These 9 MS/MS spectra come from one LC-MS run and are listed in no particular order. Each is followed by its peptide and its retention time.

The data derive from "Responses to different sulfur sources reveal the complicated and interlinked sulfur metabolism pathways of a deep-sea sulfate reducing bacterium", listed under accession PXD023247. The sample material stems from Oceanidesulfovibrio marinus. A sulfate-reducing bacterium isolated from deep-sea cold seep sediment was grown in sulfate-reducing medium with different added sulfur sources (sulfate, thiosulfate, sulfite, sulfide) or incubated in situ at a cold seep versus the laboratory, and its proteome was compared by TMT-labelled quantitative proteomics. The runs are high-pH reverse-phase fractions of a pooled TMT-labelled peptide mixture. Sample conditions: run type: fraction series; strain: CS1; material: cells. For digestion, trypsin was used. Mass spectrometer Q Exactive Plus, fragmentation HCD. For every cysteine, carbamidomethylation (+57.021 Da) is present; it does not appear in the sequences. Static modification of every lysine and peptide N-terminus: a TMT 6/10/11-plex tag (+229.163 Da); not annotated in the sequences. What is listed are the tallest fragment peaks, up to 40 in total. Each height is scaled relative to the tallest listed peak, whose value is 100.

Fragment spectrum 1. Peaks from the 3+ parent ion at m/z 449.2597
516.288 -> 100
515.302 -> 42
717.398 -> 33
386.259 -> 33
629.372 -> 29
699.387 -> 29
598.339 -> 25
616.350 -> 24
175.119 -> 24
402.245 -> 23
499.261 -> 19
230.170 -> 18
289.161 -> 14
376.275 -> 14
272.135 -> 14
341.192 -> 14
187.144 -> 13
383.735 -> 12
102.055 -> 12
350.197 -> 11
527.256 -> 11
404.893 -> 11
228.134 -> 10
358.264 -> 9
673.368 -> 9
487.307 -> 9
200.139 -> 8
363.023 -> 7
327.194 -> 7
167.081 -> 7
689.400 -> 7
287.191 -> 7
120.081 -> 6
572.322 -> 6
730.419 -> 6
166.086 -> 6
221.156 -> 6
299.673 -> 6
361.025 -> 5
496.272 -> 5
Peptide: GVETTINLNR, 99%
Ions assigned: {"102.055": "imm(E)", "175.119": "y1", "200.139": "IN-28 internal", "228.134": "IN internal", "230.170": "whole tag", "272.135": "y2-17", "287.191": "b1", "289.161": "y2", "358.264": "a2", "386.259": "b2", "402.245": "y3", "487.307": "a3", "499.261": "y4-17", "515.302": "b3", "516.288": "y4", "598.339": "b4-18", "616.350": "b4", "629.372": "y5", "689.400": "a5", "699.387": "b5-18", "717.398": "b5", "730.419": "y6"}
Elution time: 26.2 minutes

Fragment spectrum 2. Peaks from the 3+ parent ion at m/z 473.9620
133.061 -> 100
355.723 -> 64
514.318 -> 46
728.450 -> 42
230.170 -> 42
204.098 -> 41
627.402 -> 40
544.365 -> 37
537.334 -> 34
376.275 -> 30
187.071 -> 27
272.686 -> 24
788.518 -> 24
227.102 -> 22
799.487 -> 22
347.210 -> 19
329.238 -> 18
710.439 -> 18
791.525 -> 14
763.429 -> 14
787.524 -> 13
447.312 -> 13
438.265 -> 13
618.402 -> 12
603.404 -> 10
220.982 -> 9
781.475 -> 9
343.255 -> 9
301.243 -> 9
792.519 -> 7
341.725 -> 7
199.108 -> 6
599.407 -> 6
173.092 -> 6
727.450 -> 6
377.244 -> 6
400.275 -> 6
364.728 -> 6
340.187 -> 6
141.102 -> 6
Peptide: HAVPEIPAK, 99%
Ions assigned: {"230.170": "whole tag", "272.686": "y3(2+)", "376.275": "y1", "438.265": "b2", "447.312": "y2", "537.334": "b3", "544.365": "y3", "710.439": "parent(2+)", "763.429": "b5"}
Elution time: 24.2 minutes

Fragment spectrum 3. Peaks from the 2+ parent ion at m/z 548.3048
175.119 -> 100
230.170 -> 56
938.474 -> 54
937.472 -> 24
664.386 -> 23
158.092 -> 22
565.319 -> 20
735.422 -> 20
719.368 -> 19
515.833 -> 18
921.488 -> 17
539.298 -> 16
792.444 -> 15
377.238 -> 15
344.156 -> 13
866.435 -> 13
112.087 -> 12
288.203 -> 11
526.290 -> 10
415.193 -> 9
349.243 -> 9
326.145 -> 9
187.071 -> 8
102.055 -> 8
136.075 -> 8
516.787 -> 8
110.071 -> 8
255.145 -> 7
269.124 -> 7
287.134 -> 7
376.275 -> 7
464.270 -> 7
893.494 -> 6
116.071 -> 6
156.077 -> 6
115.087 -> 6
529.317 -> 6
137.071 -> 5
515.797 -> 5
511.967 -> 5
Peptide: FSTVAGER, 99%
Ions assigned: {"102.055": "imm(E)", "112.087": "imm(R-17)", "158.092": "y1-17", "175.119": "y1", "187.071": "GE internal", "230.170": "whole tag", "287.134": "y2-17", "344.156": "y3-17", "349.243": "a1", "377.238": "b1", "415.193": "y4-17", "464.270": "b2", "539.298": "parent-18(2+)", "565.319": "b3", "664.386": "b4", "719.368": "y7", "735.422": "b5", "792.444": "b6", "893.494": "a7", "921.488": "b7"}
Elution time: 20.2 minutes

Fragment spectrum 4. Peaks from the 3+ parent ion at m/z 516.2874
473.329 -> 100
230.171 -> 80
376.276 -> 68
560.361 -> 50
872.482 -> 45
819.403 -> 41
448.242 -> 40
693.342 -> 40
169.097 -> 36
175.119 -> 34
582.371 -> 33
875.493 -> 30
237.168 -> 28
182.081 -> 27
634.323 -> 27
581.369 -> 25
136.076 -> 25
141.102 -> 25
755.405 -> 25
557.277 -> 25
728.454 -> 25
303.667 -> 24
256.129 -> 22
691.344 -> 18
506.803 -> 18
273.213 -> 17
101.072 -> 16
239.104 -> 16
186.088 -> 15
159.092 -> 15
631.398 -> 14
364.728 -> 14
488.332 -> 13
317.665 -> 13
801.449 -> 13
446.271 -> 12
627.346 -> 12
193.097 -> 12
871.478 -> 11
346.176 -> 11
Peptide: M[Oxidation]AWGQPASPK, 99%
Ions assigned: {"101.072": "imm(Q)", "159.092": "imm(W)", "230.171": "whole tag", "237.168": "y2(2+)", "256.129": "PAS internal", "364.728": "y5(2+)", "376.276": "y1", "448.242": "b2", "473.329": "y2", "560.361": "y3", "627.346": "b4-64", "631.398": "y4", "634.323": "b3", "691.344": "b4", "728.454": "y5", "755.405": "b5-64", "819.403": "b5"}
Elution time: 24.4 minutes

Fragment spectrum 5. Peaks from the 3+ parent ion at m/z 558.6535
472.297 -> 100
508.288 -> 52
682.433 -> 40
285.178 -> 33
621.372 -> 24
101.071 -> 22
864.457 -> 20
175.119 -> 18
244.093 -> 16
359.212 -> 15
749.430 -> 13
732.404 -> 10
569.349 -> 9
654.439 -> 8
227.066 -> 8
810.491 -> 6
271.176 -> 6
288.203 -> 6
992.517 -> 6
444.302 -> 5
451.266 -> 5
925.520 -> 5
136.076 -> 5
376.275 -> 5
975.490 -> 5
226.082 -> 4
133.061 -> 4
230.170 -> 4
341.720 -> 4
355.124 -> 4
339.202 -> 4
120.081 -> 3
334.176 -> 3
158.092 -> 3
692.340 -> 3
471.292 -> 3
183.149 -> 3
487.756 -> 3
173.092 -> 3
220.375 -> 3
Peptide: ELPLQDQLGYLR, 99%
Ions assigned: {"101.071": "imm(Q)", "136.076": "imm(Y)", "158.092": "y1-17", "175.119": "y1", "230.170": "whole tag", "244.093": "QD internal", "271.176": "y2-17", "288.203": "y2", "334.176": "LGY internal", "339.202": "PLQ internal", "359.212": "b1", "444.302": "a2", "451.266": "y3", "472.297": "b2", "487.756": "y8-18(2+)", "508.288": "y4", "569.349": "b3", "621.372": "y5", "654.439": "a4", "682.433": "b4", "732.404": "y6-17", "749.430": "y6", "810.491": "b5", "864.457": "y7", "925.520": "b6", "975.490": "y8-17", "992.517": "y8"}
Elution time: 45.6 minutes

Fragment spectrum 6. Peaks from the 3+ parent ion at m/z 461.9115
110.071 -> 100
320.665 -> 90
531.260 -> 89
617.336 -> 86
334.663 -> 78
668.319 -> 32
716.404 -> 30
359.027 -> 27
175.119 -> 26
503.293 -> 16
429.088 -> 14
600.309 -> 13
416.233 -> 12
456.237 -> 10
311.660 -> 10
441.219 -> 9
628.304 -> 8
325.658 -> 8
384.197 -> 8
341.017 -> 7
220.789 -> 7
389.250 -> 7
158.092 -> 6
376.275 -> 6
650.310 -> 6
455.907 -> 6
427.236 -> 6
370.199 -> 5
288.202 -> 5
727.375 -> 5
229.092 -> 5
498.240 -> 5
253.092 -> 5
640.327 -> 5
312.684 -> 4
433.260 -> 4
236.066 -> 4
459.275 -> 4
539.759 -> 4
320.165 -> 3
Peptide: GEDHVNNTLR, 99%
Ions assigned: {"110.071": "imm(H)", "158.092": "y1-17", "175.119": "y1", "229.092": "NN internal", "253.092": "DH internal", "288.202": "y2", "325.658": "b4-18(2+)", "334.663": "b4(2+)", "384.197": "b5(2+)", "389.250": "y3", "416.233": "b2", "427.236": "y7(2+)", "441.219": "b6(2+)", "455.907": "parent-18(3+)", "456.237": "parent-17(3+)", "498.240": "b7(2+)", "503.293": "y4", "531.260": "b3", "539.759": "b8-18(2+)", "600.309": "y5-17", "617.336": "y5", "640.327": "a4", "650.310": "b4-18", "668.319": "b4", "716.404": "y6"}
Elution time: 8.7 minutes

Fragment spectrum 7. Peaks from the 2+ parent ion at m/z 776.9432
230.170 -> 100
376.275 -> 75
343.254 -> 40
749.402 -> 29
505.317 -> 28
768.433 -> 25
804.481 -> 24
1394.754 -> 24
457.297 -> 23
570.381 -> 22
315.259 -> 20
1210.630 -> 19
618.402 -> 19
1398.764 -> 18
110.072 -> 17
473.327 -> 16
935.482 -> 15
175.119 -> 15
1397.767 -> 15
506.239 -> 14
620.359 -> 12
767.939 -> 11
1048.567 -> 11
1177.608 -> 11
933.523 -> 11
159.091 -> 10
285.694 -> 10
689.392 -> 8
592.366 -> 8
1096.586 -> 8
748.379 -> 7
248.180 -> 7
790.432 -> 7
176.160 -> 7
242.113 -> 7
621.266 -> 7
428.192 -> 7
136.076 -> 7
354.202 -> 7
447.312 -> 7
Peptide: LNYEWIEK, 99%
Ions assigned: {"136.076": "imm(Y)", "159.091": "imm(W)", "230.170": "whole tag", "315.259": "a1", "343.254": "b1", "376.275": "y1", "457.297": "b2", "505.317": "y2", "592.366": "a3", "618.402": "y3", "620.359": "b3", "749.402": "b4", "767.939": "parent-18(2+)", "768.433": "parent-17(2+)", "804.481": "y4", "933.523": "y5", "935.482": "b5", "1048.567": "b6", "1096.586": "y6", "1177.608": "b7", "1210.630": "y7"}
Elution time: 44.1 minutes

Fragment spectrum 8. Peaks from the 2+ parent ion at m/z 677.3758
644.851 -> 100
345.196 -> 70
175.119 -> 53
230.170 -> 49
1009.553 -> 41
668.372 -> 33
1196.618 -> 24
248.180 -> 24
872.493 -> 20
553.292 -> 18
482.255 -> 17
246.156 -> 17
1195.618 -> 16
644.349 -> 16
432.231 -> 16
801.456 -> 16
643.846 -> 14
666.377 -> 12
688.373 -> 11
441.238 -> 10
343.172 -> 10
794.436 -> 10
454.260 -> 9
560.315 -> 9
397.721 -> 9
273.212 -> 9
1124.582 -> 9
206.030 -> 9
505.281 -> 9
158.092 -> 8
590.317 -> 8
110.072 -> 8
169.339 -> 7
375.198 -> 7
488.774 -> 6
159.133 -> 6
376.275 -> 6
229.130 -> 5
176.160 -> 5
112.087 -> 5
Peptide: DHALQSLNAR, 99%
Ions assigned: {"110.072": "imm(H)", "112.087": "imm(R-17)", "158.092": "y1-17", "175.119": "y1", "229.130": "y2-17", "230.170": "whole tag", "246.156": "y2", "343.172": "y3-17", "345.196": "b1", "397.721": "b5(2+)", "432.231": "b6-18(2+)", "441.238": "b6(2+)", "454.260": "a2", "482.255": "b2", "488.774": "b7-18(2+)", "505.281": "y9(2+)", "553.292": "b3", "560.315": "y5", "590.317": "b9(2+)", "666.377": "b4", "668.372": "parent-18(2+)", "688.373": "y6", "794.436": "b5", "801.456": "y7", "872.493": "y8", "1009.553": "y9"}
Elution time: 15.2 minutes

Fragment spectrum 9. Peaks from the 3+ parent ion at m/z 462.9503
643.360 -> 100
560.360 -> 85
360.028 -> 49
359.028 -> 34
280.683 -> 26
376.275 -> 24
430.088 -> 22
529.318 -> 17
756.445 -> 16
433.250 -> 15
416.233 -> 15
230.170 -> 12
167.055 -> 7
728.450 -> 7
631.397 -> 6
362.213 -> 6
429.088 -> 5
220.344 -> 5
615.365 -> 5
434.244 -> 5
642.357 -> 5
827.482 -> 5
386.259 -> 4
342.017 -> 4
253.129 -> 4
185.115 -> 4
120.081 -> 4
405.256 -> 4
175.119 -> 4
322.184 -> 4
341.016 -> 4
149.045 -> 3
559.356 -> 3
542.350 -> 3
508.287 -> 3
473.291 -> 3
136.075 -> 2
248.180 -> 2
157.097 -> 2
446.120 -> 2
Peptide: GELNIAPSK, 99%
Ions assigned: {"230.170": "whole tag", "280.683": "y3(2+)", "376.275": "y1", "416.233": "b2", "529.318": "b3", "542.350": "y3-18", "560.360": "y3", "615.365": "a4", "631.397": "y4", "643.360": "b4", "728.450": "a5", "756.445": "b5", "827.482": "b6"}
Elution time: 29.5 minutes